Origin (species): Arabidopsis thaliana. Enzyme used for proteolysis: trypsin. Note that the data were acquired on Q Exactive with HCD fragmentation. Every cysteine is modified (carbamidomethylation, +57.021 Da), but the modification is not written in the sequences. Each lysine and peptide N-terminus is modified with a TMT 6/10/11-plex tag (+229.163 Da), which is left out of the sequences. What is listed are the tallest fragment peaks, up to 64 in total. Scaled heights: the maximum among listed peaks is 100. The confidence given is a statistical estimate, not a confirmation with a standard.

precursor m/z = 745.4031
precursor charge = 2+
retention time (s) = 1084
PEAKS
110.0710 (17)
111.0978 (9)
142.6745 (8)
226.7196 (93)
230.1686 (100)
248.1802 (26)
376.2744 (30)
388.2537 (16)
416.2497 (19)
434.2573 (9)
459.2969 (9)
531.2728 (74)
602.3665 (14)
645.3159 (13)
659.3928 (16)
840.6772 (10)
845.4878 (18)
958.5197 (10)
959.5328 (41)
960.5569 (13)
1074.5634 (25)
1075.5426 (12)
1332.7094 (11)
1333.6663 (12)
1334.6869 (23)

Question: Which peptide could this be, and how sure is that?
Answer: WN(deam)NVSGPEK
Probability correct: 0.95

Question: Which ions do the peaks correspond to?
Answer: 230.1686 intact tag | 531.2728 b2 | 959.5328 y7 | 376.2744 y1 | 1074.5634 y8 | 416.2497 b1 | 845.4878 y6 | 388.2537 a1 | 659.3928 y4 | 602.3665 y3 | 645.3159 b3

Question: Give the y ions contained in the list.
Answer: y1, y3, y4, y6, y7 and y8.

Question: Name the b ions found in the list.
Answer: b1, b2 and b3.

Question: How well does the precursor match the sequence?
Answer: Theoretical m/z 745.4062; mass error -4.2 ppm.

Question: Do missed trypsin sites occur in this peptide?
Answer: It has none.